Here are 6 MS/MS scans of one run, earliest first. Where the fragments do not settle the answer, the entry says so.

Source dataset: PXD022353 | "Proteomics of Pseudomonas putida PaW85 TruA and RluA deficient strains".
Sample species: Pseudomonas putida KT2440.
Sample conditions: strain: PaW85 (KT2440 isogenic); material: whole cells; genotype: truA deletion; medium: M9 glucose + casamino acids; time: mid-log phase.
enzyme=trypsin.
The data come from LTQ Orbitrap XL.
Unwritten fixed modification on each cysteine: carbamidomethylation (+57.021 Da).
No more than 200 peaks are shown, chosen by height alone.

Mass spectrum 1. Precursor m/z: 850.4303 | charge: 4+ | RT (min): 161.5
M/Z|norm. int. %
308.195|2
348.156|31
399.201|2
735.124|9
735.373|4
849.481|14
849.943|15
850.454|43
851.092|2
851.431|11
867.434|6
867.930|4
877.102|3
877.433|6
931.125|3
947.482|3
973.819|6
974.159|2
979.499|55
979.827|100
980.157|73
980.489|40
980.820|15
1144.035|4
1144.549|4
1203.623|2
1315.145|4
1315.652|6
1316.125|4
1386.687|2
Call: AFELPPLPYAHDALQPHISKETLEYHHDK at M+2
Probability correct: 60%
Also possible: none found
Fragment matches: 979.827: y25^3 isotope; 980.157: y25^3 2nd isotope; 979.499: y25^3; 980.489: y25^3 3rd isotope; 348.156: b3; 1315.652: y22^2 isotope; 867.434: y14^2; 877.433: y22^3 isotope; 867.930: y14^2 isotope; 1315.145: y22^2; 877.102: y22^3; 399.201: y3

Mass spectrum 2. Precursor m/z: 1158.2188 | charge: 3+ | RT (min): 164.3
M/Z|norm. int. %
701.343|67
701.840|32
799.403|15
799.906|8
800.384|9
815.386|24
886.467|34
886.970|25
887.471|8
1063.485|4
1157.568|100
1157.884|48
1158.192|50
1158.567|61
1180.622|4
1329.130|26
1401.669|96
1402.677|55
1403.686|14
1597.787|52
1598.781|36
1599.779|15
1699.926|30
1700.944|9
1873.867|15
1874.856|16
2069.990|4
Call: WYQSHLPEFEAASAAGQPVPQIQMDDAEKAR at M+2
Probability correct: 45%
Also possible: WYQSHLPEFEAASAAGQ[Deamidated]PVPQIQMDDAEKAR at M+1 (confidence 15%)
A deamidated peptide is hard to tell from a heavier isotope of the unmodified one.
Fragment matches (first sequence): 1401.669: y12; 701.343: y12^2; 1402.677: y12 isotope; 1597.787: y14; 1598.781: y14 isotope; 701.840: y12^2 isotope; 815.386: b6; 1874.856: b17 isotope; 799.403: y14^2; 1599.779: y14 2nd isotope; 1873.867: b17; 1403.686: y12 2nd isotope; 799.906: y14^2 isotope; 1063.485: y9; 2069.990: b19

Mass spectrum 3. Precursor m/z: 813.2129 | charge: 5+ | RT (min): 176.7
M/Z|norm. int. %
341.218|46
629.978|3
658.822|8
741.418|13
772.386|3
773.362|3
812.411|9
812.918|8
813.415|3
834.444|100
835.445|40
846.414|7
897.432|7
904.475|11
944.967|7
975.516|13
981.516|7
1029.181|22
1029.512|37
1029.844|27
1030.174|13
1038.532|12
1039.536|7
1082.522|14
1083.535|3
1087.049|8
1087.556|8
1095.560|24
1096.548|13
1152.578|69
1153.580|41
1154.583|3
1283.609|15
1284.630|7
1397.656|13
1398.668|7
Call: KLLEEQYAPSLVVGHHADGGAPVVFEPHPTYDNLFGR at M+2
Probability correct: 60%
Also possible: none found
Fragment matches: 1029.512: y29^3 isotope; 1029.844: y29^3 2nd isotope; 1029.181: y29^3; 1082.522: y9; 975.516: b8; 741.418: b6; 1030.174: y29^3 3rd isotope; 904.475: b7; 1087.049: b21^2; 658.822: y11^2; 1087.556: b21^2 isotope; 846.414: y14^2; 629.978: y16^3

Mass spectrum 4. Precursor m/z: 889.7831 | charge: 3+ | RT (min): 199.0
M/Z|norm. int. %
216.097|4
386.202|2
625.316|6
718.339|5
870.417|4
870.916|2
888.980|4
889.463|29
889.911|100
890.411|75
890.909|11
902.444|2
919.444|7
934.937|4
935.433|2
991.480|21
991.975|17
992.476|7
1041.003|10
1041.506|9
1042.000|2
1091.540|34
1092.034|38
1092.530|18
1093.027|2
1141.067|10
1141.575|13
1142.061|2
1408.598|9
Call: LGSQVTVIEYLDRICPGTDTETAK at M+1
Probability correct: 90%
Also possible: none found
Elemental formula: C114H188N30O41S; Stretches of unproven order: L1-Q4, Y10-C15, P16-K24
Fragment matches: 1092.034: y19^2 isotope; 1091.540: y19^2; 991.480: y17^2; 1092.530: y19^2 2nd isotope; 991.975: y17^2 isotope; 1141.575: y20^2 isotope; 1041.003: y18^2; 1141.067: y20^2; 1041.506: y18^2 isotope; 992.476: y17^2 2nd isotope; 919.444: y9; 934.937: y16^2; 870.417: y15^2; 216.097: SQ internal; 386.202: b4; 935.433: y16^2 isotope; 1042.000: y18^2 2nd isotope; 1093.027: y19^2 3rd isotope; 870.916: y15^2 isotope

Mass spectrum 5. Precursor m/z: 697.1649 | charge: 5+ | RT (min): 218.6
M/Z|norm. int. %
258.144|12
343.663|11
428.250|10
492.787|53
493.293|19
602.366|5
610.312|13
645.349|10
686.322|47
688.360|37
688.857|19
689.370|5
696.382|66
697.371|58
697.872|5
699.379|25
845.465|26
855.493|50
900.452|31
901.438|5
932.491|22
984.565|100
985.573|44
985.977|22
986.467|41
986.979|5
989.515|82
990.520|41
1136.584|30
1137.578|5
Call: RISAAAADSGIGLTLLPVLYSHAGFGGQAPNDGQR at M+1
Probability correct: 60%
Also possible: none found
Fragment matches: 686.322: y6; 900.452: b10; 845.465: b18-NH3^2; 699.379: b15^2; 932.491: b29^3; 985.977: y19^2; 258.144: SGI internal; 343.663: y6^2

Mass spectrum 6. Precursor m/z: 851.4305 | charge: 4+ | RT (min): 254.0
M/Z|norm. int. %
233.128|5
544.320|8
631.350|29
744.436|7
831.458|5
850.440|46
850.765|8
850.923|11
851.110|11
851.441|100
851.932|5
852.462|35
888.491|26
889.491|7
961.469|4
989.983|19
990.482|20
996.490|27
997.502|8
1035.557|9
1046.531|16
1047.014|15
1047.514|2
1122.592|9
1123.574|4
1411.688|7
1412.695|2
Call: VIVGGPQCGQPYSASIFNISAMSFGSLSANAIR at M+3
Probability correct: 85%
Also possible: none found
Elemental formula: C149H235N41O46S2; Stretches of unproven order: V1-Q10, P11-I19, S20-M22, A29-R33
Fragment matches: 631.350: y6; 996.490: b10; 888.491: y9; 1122.592: y11; 1035.557: y10; 544.320: y5; 889.491: y9 isotope; 1411.688: y14; 744.436: y7; 831.458: y8; 1412.695: y14 isotope